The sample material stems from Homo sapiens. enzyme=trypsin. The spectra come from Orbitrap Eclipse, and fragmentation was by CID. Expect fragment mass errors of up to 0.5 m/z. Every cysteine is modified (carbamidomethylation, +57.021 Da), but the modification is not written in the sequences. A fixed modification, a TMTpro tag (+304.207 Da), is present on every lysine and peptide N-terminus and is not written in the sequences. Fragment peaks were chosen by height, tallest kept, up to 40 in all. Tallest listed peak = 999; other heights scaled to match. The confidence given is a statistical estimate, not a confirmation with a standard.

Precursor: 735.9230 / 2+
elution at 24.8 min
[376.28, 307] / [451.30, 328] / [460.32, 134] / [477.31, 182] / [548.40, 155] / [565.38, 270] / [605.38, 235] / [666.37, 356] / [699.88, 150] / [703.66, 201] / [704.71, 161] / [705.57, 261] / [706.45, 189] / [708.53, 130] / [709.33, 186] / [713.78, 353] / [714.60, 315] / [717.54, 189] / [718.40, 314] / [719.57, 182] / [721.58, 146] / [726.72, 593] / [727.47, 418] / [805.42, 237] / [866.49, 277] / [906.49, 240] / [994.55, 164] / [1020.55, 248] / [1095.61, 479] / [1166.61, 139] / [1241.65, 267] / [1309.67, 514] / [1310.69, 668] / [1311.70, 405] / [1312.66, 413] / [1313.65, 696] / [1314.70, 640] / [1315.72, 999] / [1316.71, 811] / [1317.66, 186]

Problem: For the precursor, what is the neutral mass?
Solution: Neutral mass: 1469.831 Da; formula: (m/z − 1.00728) × 2.

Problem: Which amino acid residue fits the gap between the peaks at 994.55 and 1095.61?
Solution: For a gap of 101.06, the match is threonine (T), with residue mass 101.05.

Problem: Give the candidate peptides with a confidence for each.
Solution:
1) ATQEATNK (0.99)

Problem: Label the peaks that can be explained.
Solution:
376.28: b1
451.30: y1
460.32: b2-NH3
477.31: b2
548.40: y7^2 or y2-NH3
565.38: y2
605.38: b3
666.37: y3
726.72: precursor-H2O^2
805.42: b5
866.49: y5
906.49: b6
994.55: y6
1020.55: b7
1095.61: y7